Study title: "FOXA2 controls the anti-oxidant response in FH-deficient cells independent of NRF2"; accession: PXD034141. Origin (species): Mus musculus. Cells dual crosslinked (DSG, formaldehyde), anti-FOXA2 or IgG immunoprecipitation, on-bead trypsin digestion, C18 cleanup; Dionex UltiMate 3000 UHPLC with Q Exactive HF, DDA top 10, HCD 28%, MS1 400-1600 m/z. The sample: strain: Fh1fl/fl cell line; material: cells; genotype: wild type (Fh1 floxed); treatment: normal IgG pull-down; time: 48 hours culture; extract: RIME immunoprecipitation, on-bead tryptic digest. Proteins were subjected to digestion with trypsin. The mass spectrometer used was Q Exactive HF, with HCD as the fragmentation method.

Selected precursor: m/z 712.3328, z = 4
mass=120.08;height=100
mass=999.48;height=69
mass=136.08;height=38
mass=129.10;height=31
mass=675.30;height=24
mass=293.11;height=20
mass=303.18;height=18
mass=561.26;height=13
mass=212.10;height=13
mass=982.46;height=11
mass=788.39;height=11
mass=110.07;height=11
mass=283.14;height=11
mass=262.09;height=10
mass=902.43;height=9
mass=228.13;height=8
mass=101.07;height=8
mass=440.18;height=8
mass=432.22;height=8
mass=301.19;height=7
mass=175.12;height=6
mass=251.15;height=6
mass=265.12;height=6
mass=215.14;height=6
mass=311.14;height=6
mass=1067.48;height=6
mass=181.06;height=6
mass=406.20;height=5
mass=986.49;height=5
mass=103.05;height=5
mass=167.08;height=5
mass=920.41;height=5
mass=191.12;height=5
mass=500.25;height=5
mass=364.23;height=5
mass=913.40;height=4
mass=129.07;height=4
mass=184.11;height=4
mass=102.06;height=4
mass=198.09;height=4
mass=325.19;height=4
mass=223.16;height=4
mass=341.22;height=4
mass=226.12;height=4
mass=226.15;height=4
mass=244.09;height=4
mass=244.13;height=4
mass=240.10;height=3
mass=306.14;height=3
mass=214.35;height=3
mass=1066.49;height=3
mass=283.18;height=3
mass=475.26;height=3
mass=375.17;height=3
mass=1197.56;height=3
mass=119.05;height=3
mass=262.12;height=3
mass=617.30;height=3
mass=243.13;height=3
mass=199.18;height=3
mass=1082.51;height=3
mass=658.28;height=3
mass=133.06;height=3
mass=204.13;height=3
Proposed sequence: FNKDQQ[+0.9840]SAFYEILNM[+15.9949]PNLNEEQR as its M+1 isotope
ID confidence: medium, 75%
Neutral mass: 2845.302 Da (M+1 peak)
Identified fragments: 120.08 = imm. F, 999.48 = y8, 136.08 = imm. Y, 675.30 = y5, 293.11 = int YE, 303.18 = y2, 561.26 = y4, 212.10 = int PN, 982.46 = y8-NH3, 788.39 = y6, 283.14 = int FY-CO, 262.09 = int NM[+15.9949], 902.43 = y7, 228.13 = int LN, 101.07 = imm. Q, 440.18 = int FYE, 432.22 = y3, 175.12 = y1, 265.12 = int YE-CO, 215.14 = int EI-CO, 311.14 = int FY, 1067.48 = b9, 406.20 = int YEI, 920.41 = b8, 500.25 = y8 2+, 184.11 = int PN-CO, 102.06 = imm. E, 325.19 = int PNL, 341.22 = int ILN, 244.09 = int DQ, 244.13 = int KD, 306.14 = int SAF, 375.17 = int LNM[+15.9949], 262.12 = b2, 243.13 = int EI, 1082.51 = y9-CH4SO, 658.28 = y5-NH3